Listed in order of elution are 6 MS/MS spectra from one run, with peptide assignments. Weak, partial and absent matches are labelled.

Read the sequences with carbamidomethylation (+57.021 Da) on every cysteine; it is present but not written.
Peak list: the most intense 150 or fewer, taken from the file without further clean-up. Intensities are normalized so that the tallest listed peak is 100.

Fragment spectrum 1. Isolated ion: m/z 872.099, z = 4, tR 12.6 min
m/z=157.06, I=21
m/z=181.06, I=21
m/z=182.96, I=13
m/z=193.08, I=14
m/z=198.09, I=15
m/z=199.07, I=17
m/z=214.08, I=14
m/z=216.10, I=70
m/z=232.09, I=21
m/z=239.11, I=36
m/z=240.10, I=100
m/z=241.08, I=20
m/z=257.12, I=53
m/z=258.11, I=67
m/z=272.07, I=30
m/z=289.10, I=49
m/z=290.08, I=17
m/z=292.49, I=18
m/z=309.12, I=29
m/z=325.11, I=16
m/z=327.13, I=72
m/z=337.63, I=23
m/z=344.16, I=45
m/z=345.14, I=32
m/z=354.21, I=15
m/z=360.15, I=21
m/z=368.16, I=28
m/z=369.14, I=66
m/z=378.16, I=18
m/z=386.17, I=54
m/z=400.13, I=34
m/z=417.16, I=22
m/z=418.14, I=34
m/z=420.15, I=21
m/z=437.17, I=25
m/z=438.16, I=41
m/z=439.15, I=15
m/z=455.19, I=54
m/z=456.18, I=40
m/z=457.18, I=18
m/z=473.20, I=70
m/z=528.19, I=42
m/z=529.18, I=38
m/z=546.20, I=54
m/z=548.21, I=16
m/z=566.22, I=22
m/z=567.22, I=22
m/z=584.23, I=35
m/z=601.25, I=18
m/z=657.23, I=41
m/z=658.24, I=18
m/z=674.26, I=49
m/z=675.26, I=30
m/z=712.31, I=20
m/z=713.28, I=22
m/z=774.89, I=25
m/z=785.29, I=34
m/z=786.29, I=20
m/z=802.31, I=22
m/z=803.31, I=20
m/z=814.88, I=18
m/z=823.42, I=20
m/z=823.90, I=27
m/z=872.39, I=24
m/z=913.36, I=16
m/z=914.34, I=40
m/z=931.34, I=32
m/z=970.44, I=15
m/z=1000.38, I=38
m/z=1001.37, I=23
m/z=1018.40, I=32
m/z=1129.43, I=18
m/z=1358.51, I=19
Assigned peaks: 193.08 [y(2)], 198.09 [int SQ-H2O], 216.10 [int SQ], 232.09 [y(3)-H2O], 239.11 [b(2)-H2O], 240.10 [b(2)-NH3], 257.12 [b(2)], 258.11 [int QE], 272.07 [int EC-H2O], 289.10 [int CQ], 290.08 [int EC], 327.13 [int QES-H2O], 344.16 [int SQQ], 345.14 [int QES], 360.15 [y(4)-H2O], 368.16 [b(3)-H2O], 369.14 [b(3)-NH3], 378.16 [y(4)], 386.17 [b(3)], 400.13 [int QEC-H2O], 417.16 [int CQQ], 418.14 [int QEC], 473.20 [int QQES], 528.19 [b(4)-H2O], 529.18 [b(4)-NH3], 546.20 [b(4)], 657.23 [b(5)-NH3], 658.24 [b(5)-NH3 iso1], 674.26 [b(5)], 675.26 [b(5) iso1], 785.29 [b(6)-NH3], 802.31 [b(6)], 803.31 [b(6) iso1], 914.34 [b(7)-NH3], 1000.38 [b(8)-H2O], 1001.37 [b(8)-NH3], 1018.40 [b(8)], 1129.43 [b(9)-NH3]
Suggested sequence: QQECQQESQQECQQESQQESQQESQQGSS
Match probability: 0.90
Not ruled out: none

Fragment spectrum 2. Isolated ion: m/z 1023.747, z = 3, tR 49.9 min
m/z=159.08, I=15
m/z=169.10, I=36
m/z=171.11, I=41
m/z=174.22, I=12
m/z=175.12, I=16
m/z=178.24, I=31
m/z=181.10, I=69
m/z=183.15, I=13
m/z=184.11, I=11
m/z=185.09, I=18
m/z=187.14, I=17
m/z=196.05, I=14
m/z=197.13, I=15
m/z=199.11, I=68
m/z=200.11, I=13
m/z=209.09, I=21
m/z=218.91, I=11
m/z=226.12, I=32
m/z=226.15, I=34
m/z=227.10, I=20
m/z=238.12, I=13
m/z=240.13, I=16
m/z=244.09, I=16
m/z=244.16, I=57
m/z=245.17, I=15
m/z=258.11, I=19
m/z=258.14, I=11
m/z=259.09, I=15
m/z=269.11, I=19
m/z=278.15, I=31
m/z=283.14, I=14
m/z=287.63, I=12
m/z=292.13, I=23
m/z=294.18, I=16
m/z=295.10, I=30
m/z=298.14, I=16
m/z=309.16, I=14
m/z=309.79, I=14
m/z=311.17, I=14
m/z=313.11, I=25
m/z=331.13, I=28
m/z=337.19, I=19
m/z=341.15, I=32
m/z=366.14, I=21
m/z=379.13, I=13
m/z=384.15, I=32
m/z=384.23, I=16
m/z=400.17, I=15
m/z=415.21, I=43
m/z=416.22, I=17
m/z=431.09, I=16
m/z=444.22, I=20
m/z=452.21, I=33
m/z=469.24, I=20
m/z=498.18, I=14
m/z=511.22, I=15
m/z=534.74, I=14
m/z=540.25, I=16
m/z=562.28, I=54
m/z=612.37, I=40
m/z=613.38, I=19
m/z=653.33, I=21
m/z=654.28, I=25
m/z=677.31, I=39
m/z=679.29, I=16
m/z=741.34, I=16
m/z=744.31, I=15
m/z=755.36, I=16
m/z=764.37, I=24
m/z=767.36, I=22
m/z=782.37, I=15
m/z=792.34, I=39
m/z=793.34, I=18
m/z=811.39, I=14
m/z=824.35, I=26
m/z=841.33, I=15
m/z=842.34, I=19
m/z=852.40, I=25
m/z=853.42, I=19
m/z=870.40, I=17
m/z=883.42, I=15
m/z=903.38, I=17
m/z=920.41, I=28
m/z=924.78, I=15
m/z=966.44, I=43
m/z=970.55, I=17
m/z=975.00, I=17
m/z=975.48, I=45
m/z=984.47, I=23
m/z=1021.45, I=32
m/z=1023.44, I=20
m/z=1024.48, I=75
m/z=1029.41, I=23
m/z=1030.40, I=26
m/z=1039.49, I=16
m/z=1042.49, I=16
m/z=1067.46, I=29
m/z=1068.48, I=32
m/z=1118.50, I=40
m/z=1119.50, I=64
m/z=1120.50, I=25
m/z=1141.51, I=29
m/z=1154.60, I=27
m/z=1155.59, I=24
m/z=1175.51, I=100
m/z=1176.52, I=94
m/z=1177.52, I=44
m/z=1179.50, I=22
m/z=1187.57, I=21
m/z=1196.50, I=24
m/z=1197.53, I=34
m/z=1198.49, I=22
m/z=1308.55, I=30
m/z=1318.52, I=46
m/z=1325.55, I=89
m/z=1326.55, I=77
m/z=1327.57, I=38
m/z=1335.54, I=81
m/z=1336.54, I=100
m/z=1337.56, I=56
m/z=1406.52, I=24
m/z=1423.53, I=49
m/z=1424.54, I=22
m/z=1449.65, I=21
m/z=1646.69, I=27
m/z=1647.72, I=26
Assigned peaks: 169.10 [b(3)-H2O 2+], 226.12 [b(4)-H2O 2+], 226.15 [b(2)], 278.15 [y(2)], 337.19 [b(3)-H2O], 341.15 [int PEN], 415.21 [y(3)], 416.22 [y(3) iso1], 452.21 [b(4)-NH3], 469.24 [b(4)], 511.22 [y(8) 2+], 562.28 [y(4)], 653.33 [b(6)], 677.31 [y(5)], 782.37 [b(7)], 792.34 [y(6)], 793.34 [y(6) iso1], 920.41 [y(7)], 1021.45 [y(8)], 1067.46 [b(10)-H3PO4], 1118.50 [y(9)], 1175.51 [y(10)], 1176.52 [y(10) iso1], 1177.52 [y(10) iso2], 1196.50 [b(11)-H3PO4], 1318.52 [y(11)-NH3], 1325.55 [b(12)-H3PO4], 1326.55 [b(12)-H3PO4 iso1], 1335.54 [y(11)], 1336.54 [y(11) iso1], 1406.52 [b(12)-NH3], 1423.53 [b(12)], 1424.54 [b(12) iso1]
Suggested sequence: KPENPSES[Phospho]DTEEPTICGPTQDDFHMK
Match probability: 0.75
Not ruled out: KPENPSESDT[Phospho]EEPTICGPTQDDFHMK (confidence 0.15)

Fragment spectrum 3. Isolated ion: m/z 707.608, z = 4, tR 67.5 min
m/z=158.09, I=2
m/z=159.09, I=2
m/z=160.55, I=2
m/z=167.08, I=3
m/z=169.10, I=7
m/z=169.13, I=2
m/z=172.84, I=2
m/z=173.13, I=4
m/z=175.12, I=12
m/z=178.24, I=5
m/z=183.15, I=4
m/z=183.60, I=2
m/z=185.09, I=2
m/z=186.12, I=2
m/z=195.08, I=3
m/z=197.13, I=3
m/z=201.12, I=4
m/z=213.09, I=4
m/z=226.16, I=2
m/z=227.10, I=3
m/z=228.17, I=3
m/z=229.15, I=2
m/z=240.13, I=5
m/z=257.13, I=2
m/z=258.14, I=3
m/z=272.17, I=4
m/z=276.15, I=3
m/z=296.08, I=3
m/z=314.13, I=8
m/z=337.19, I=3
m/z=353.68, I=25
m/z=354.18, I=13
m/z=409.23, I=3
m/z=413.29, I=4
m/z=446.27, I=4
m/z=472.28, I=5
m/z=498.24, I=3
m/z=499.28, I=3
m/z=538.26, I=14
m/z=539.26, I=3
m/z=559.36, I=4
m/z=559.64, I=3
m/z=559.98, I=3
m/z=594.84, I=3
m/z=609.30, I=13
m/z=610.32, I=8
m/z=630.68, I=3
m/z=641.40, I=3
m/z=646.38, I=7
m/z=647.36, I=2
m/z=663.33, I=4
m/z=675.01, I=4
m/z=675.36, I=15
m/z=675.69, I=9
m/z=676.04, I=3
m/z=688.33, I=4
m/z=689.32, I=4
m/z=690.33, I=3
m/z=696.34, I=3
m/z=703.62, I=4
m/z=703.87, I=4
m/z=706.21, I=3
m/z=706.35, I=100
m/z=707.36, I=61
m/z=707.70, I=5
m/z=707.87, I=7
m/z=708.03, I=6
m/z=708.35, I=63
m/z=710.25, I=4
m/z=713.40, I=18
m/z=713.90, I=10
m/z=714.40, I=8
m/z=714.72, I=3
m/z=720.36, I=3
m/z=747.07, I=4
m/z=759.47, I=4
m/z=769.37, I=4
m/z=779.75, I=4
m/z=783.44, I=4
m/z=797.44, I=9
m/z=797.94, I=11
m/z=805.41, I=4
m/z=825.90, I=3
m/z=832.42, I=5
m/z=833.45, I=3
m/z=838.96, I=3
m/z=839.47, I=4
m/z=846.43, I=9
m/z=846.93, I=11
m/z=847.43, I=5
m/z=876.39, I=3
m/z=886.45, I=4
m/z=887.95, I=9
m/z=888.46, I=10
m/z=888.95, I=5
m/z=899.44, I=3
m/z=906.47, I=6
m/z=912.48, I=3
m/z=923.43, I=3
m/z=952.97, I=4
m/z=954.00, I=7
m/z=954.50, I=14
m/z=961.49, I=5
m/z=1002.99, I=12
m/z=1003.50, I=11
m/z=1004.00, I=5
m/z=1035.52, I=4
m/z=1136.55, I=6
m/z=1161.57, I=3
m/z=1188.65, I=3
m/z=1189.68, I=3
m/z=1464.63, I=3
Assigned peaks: 158.09 [y(1)-NH3], 175.12 [y(1)], 228.17 [b(2)], 353.68 [y(6) 2+], 354.18 [y(6) 2+ iso1], 538.26 [y(4)], 594.84 [b(10) 2+], 609.30 [y(5)], 641.40 [b(6)], 675.01 [b(18) 3+], 688.33 [y(6)-H2O], 689.32 [y(6)-NH3], 690.33 [y(6)-NH3 iso1], 713.40 [b(13)-H3PO4 2+], 713.90 [b(13)-H3PO4 2+ iso1], 714.40 [b(13)-H3PO4 2+ iso2], 797.44 [b(15)-H3PO4 2+], 797.94 [b(15)-H3PO4 2+ iso1], 805.41 [y(7)], 846.43 [b(15) 2+], 846.93 [b(15) 2+ iso1], 847.43 [b(15) 2+ iso2], 887.95 [b(16)-H2O 2+], 888.46 [y(8)-H2O], 906.47 [y(8)], 912.48 [b(17)-H3PO4 2+], 952.97 [b(17)-NH3 2+], 961.49 [b(17) 2+], 1002.99 [b(18)-H2O 2+], 1003.50 [b(18)-H2O 2+ iso1], 1004.00 [b(18)-H2O 2+ iso2], 1035.52 [y(9)], 1136.55 [y(10)]
Suggested sequence: KVNVTVDYIRPAS[Phospho]PATETVPAFSER
Match probability: 0.95
Not ruled out: none

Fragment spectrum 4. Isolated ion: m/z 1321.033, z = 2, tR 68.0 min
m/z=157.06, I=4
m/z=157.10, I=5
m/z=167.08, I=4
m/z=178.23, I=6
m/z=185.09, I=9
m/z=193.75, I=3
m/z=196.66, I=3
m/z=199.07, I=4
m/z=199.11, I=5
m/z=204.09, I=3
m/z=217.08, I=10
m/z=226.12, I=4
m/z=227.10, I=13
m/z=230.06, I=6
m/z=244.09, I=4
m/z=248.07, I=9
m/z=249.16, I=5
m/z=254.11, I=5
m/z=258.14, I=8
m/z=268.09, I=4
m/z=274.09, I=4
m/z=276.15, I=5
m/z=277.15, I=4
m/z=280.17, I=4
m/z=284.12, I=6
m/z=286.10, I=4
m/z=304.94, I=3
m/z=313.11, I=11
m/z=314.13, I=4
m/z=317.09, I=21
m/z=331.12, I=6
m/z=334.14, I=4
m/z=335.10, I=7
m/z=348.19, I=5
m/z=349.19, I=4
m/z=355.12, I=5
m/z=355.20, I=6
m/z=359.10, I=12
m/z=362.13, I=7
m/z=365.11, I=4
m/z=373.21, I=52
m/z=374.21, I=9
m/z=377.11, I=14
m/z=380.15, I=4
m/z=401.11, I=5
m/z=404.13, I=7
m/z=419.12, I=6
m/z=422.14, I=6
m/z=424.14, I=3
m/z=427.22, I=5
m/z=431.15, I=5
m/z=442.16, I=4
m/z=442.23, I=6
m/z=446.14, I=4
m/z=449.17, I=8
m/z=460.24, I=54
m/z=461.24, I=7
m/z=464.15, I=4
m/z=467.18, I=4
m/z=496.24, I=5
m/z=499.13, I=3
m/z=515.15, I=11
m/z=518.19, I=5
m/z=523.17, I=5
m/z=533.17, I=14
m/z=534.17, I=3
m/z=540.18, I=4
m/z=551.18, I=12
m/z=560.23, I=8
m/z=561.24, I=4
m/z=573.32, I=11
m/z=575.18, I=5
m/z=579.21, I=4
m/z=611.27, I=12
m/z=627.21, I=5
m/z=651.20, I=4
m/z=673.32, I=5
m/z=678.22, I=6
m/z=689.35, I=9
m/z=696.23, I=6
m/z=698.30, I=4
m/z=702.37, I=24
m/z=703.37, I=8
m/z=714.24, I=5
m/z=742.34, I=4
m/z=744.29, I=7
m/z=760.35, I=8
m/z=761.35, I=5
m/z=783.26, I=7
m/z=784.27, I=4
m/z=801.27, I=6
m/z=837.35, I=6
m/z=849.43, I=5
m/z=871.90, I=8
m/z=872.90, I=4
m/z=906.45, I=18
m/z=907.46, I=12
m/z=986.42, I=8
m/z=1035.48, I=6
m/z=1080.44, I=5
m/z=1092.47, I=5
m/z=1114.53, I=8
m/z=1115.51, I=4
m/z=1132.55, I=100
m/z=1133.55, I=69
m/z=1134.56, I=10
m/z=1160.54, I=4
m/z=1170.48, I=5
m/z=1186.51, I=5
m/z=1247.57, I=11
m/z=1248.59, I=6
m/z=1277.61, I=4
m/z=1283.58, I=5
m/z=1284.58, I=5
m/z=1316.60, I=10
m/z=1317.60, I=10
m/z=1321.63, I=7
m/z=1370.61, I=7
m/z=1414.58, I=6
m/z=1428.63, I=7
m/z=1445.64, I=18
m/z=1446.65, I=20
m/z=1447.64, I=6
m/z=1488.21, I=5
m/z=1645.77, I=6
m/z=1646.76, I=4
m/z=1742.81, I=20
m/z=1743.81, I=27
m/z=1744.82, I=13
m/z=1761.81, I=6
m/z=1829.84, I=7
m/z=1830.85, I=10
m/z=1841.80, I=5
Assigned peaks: 157.06 [b(2)-H2O], 157.10 [int SP-CO], 167.08 [int SP-H2O], 185.09 [int SP], 199.07 [int SE-H2O], 199.11 [int PE-CO], 217.08 [int SE], 227.10 [int PE], 230.06 [int SC-H2O], 248.07 [int SC], 258.14 [y(2)-H2O], 276.15 [y(2)], 284.12 [int PEG], 314.13 [int SPE], 317.09 [b(3)-H2O], 334.14 [int EGF], 335.10 [b(3)], 355.20 [y(3)-H2O], 359.10 [int CSE-H2O], 362.13 [int SEY-H2O], 373.21 [y(3)], 374.21 [y(3) iso1], 377.11 [int CSE], 380.15 [int SEY], 404.13 [b(4)-H2O], 422.14 [b(4)], 442.23 [y(4)-H2O], 460.24 [y(4)], 461.24 [y(4) iso1], 533.17 [b(5)-H2O], 534.17 [b(5)-H2O iso1], 540.18 [int CSEY], 551.18 [b(5)], 560.23 [int PEGFE], 561.24 [int PEGFE iso1], 573.32 [y(5)], 673.32 [int PEGFEI], 696.23 [b(6)-H2O], 702.37 [y(6)], 703.37 [y(6) iso1], 714.24 [b(6)], 783.26 [b(7)-H2O], 784.27 [b(7)-H2O iso1], 801.27 [b(7)], 849.43 [y(7)], 871.90 [y(16)-H3PO4 2+], 906.45 [y(8)], 907.46 [y(8) iso1], 1035.48 [y(9)], 1080.44 [b(10)-H2O], 1114.53 [y(10)-H2O], 1132.55 [y(10)], 1133.55 [y(10) iso1], 1134.56 [y(10) iso2], 1247.57 [y(11)], 1316.60 [y(12)-H3PO4], 1414.58 [y(12)], 1445.64 [y(13)-H3PO4], 1446.65 [y(13)-H3PO4 iso1], 1447.64 [y(13)-H3PO4 iso2], 1645.77 [y(15)-H3PO4], 1742.81 [y(16)-H3PO4], 1743.81 [y(16)-H3PO4 iso1], 1744.82 [y(16)-H3PO4 iso2], 1829.84 [y(17)-H3PO4], 1830.85 [y(17)-H3PO4 iso1]
Suggested sequence: SSCSEYSPSIES[Phospho]DPEGFEISPEK
Match probability: 0.99
Not ruled out: none

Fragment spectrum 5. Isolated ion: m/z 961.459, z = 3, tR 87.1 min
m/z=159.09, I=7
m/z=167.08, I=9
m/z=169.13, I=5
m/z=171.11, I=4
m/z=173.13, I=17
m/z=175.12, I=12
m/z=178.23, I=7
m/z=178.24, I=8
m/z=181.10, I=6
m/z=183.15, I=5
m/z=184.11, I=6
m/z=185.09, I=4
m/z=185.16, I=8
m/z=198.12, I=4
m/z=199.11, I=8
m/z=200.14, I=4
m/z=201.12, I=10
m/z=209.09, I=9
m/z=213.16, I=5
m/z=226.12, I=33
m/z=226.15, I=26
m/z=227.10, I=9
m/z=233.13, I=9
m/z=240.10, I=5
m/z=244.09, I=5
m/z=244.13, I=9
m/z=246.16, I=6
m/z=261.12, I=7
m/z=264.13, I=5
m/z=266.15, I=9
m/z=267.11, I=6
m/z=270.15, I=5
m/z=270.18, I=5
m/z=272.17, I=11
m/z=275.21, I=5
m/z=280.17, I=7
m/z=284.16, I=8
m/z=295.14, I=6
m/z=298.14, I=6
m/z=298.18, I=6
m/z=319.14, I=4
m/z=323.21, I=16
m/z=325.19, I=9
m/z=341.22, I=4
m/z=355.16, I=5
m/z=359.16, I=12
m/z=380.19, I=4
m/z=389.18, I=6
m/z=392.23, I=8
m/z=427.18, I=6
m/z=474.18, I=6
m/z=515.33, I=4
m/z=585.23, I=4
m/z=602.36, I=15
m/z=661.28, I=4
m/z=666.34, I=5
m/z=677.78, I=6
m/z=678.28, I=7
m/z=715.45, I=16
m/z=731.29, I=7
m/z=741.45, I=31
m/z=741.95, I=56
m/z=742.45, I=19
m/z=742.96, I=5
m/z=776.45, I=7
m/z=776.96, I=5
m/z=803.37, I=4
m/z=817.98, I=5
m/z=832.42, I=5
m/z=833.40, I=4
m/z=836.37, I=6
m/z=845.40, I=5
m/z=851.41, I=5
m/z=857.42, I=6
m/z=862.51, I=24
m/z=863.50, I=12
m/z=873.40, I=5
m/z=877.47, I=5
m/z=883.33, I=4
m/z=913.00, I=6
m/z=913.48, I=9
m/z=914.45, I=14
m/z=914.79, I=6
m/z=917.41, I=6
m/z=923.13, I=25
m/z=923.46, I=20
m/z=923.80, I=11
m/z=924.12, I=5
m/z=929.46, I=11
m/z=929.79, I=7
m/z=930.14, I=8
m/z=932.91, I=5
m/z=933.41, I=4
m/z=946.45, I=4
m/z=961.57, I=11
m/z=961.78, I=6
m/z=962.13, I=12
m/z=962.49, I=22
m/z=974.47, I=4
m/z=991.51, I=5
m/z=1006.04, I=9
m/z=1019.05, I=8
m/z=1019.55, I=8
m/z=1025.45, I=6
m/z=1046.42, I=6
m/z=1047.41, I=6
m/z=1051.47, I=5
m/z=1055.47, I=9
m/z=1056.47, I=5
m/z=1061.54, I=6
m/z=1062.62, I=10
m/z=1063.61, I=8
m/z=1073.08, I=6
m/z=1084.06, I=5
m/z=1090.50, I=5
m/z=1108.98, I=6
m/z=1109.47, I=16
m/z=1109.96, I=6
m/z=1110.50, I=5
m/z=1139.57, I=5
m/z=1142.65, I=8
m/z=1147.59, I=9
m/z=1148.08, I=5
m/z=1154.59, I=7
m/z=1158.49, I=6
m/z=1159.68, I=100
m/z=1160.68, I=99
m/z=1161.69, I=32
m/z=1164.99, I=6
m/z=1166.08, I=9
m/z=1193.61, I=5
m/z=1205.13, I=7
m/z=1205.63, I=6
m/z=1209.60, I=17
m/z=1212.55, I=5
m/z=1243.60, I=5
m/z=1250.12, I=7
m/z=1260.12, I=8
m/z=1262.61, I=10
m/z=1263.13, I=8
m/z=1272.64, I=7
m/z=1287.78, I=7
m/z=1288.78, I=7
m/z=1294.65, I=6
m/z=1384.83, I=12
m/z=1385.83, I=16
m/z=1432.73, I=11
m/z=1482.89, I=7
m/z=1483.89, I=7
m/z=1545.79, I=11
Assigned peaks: 159.09 [imm(W)], 175.12 [y(1)], 226.12 [b(2)-H2O], 227.10 [b(2)-NH3], 244.13 [b(2)], 246.16 [y(2)], 270.18 [int GVI], 280.17 [int PTV-H2O], 298.18 [int PTV], 323.21 [int PPK], 359.16 [b(3)], 474.18 [b(4)], 515.33 [y(5)], 585.23 [b(5)-NH3], 602.36 [y(6)], 715.45 [y(7)], 731.29 [b(6)], 741.45 [y(14) 2+], 862.51 [y(8)], 1046.42 [b(8)], 1047.41 [b(8) iso1], 1062.62 [y(10)], 1142.65 [y(11)-NH3], 1159.68 [y(11)], 1160.68 [y(11) iso1], 1161.69 [y(11) iso2], 1262.61 [y(22) 2+], 1263.13 [y(22) 2+ iso1], 1287.78 [y(12)], 1288.78 [y(12) iso1], 1384.83 [y(13)], 1385.83 [y(13) iso1]
Suggested sequence: DKDDQEWESTS[Phospho]PPKPTVFISGVIAR
Match probability: 0.70
Not ruled out: DKDDQEWES[Phospho]TSPPKPTVFISGVIAR (confidence 0.20); DKDDQEWEST[Phospho]SPPKPTVFISGVIAR (confidence 0.10)

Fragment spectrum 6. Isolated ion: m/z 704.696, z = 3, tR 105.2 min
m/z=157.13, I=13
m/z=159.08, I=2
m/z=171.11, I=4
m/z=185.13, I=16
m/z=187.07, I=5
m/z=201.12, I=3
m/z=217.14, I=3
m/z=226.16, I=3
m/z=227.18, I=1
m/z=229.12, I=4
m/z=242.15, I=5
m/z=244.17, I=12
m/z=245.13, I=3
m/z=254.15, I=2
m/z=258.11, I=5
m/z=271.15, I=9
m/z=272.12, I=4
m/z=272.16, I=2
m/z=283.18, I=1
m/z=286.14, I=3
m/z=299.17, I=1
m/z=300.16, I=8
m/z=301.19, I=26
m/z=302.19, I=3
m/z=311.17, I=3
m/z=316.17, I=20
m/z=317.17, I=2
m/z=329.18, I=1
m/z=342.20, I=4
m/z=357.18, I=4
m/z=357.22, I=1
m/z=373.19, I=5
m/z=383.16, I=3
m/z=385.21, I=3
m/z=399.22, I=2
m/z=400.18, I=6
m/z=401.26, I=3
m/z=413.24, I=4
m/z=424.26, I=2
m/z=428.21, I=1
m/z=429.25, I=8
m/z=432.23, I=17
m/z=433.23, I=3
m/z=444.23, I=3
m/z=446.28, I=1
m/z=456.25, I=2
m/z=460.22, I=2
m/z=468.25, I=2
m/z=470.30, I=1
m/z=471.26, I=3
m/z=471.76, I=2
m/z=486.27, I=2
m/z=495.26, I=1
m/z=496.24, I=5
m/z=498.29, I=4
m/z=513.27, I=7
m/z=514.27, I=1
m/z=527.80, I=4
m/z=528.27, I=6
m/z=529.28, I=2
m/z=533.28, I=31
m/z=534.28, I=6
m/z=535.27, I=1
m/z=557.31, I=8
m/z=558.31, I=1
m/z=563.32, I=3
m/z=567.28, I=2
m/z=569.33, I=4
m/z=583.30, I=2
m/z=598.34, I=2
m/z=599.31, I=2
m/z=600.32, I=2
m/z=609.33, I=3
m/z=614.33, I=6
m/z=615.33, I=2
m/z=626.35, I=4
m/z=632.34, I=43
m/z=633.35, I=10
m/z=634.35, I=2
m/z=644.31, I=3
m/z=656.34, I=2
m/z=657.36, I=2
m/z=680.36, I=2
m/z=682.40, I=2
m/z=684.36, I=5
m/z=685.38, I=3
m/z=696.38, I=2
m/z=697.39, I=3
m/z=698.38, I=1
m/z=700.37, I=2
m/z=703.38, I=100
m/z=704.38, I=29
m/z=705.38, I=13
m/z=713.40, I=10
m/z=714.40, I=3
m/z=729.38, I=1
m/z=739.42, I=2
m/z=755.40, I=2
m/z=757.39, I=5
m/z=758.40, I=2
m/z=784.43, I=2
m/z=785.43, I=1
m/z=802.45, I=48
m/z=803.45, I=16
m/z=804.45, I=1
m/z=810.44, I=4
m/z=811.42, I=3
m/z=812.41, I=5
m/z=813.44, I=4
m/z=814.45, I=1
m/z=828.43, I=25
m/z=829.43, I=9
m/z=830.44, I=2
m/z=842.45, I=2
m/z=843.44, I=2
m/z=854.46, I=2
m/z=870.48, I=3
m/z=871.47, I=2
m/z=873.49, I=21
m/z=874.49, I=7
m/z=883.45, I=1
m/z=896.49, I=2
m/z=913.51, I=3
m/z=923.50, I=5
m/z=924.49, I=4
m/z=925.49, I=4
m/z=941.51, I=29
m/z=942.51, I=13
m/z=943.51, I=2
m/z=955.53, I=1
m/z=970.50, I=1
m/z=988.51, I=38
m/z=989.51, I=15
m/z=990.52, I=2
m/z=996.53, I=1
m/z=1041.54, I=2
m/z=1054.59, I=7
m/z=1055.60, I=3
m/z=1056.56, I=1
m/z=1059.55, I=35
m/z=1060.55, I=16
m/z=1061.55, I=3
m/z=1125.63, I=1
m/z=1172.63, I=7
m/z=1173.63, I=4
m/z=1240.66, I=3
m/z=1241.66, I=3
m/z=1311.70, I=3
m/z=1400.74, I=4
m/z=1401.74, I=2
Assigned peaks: 159.08 [a(2)], 187.07 [b(2)], 272.16 [a(3)], 283.18 [y(3)-H2O], 300.16 [b(3)], 301.19 [y(3)], 302.19 [y(3) iso1], 527.80 [b(10) 2+], 599.31 [b(6)], 680.36 [b(7)-H2O], 698.38 [b(7)], 757.39 [y(13) 2+], 842.45 [y(15) 2+], 1054.59 [b(10)], 1055.60 [b(10) iso1]
Suggested sequence: EGLEGLVLKDVKGTY[Phospho]EPGK
Match probability: 0.80
Not ruled out: none of these (confidence 0.20)

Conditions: The origin of the sample is Mus musculus. Mice were injected in the cortex or striatum with mouse alpha-synuclein preformed fibrils (PFFs) or monomeric alpha-synuclein as control to model early synucleinopathy. Phosphoproteomics of sensorimotor cortex homogenates 3 months post-injection compares PFF- versus monomer-injected animals for each injection site. Sample conditions: strain: C57; material: sensorimotor cortex homogenate; treatment: alpha-synuclein preformed fibrils; time: 3 months post-injection; extract: phosphopeptide enrichment (PolyMAC). The digesting enzyme was trypsin. The fragmentation method was HCD, and the measurements were made on Orbitrap Fusion Lumos.